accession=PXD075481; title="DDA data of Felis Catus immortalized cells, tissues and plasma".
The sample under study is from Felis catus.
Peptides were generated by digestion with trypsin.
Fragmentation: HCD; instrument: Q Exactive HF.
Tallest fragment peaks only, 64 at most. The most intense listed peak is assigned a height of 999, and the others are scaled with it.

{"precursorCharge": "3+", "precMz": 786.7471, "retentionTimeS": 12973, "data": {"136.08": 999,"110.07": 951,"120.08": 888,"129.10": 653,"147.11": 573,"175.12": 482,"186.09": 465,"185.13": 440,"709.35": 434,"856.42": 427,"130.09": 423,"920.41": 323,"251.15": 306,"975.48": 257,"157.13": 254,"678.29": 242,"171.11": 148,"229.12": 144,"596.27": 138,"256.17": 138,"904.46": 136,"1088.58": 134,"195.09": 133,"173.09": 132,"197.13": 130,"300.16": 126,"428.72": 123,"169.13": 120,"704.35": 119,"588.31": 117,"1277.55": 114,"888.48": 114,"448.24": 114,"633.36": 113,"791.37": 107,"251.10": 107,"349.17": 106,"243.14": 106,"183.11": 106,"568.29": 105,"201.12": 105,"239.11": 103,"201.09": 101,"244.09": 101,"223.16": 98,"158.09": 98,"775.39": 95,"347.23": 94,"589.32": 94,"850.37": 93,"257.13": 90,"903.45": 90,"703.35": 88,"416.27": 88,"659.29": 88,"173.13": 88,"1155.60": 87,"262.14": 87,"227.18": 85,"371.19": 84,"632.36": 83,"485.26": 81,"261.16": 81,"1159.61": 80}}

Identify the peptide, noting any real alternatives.
  HITDEIFLTTAEVIAQQVSDK 0.99

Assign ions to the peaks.
Imm-H = 110.07; Imm-F = 120.08; y1-H2O = 129.10; y1 = 147.11; b6 = 709.35; b7 = 856.42; y1-NH3 = 130.09; b2 = 251.15; b5 = 596.27; internal AEV = 300.16; b7(2+) = 428.72; y8 = 888.48; y4 = 448.24; y3 = 349.17; a2 = 223.16; y7 = 775.39; y2 = 262.14; b8(2+) = 485.26

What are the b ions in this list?
b2, b5, b6, b7 and b8.